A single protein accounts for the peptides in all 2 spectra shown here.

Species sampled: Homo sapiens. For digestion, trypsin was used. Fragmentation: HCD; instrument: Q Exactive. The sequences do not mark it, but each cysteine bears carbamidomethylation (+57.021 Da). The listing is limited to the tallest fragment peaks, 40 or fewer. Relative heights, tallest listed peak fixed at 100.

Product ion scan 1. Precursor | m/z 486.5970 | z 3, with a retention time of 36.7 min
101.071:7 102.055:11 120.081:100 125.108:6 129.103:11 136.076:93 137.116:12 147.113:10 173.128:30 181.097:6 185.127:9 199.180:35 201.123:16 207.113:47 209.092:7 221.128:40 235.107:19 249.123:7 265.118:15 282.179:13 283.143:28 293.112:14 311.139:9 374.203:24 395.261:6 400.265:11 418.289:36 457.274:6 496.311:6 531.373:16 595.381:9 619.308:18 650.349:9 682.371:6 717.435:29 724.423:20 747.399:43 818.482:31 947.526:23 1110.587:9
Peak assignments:
418.29 y3 +PR(+10)K(+8)
531.37 y4 +I
717.44 y6 +GE
818.48 y7 +T
947.53 y8 +E
1110.59 y9 +Y
201.12 b2 +LS
137.12 y1-H2O
173.13 a2
207.11 internal-SF-CO
235.11 internal-SF
265.12 internal-YE-CO
283.14 internal-FY-CO
293.11 internal-YE
311.14 internal-FY
102.06 imm E
120.08 imm F
136.08 imm Y
Candidate: LSFYETGEIPR(+10)K(+8)
Estimated probability: 99%

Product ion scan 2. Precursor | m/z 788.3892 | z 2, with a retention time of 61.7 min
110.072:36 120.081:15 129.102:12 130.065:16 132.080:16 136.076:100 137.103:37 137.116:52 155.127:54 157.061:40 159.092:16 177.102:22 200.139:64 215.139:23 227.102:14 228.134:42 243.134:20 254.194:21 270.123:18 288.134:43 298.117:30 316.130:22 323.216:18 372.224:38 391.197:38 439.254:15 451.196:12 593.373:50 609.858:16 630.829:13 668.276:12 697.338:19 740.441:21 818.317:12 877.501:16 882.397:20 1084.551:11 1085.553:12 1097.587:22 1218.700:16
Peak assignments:
155.13 y1 +K(+8)
254.19 y2 +V
593.37 y5 +PEL
740.44 y6 +F
877.50 y7 +H
439.25 y7++
1097.59 y9 +GY
630.83 y10++ +Y
316.13 b2 +EW
137.12 y1-H2O
298.12 b2-H2O
818.32 b6-H2O
288.13 a2
451.20 a3
215.14 internal-EL-CO
227.10 internal-PE
243.13 internal-EL
110.07 imm H
120.08 imm F
136.08 imm Y
159.09 imm W
Candidate: EWYGYHFPELVK(+8)
Estimated probability: 99%

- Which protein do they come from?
  Nucleolar protein 56 (NOP56, O00567).

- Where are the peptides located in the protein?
  EWYGYHFPELVK (191-202), LSFYETGEIPRK (405-416).

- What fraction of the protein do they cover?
  The protein has 594 residues and they cover 24 of them (4%).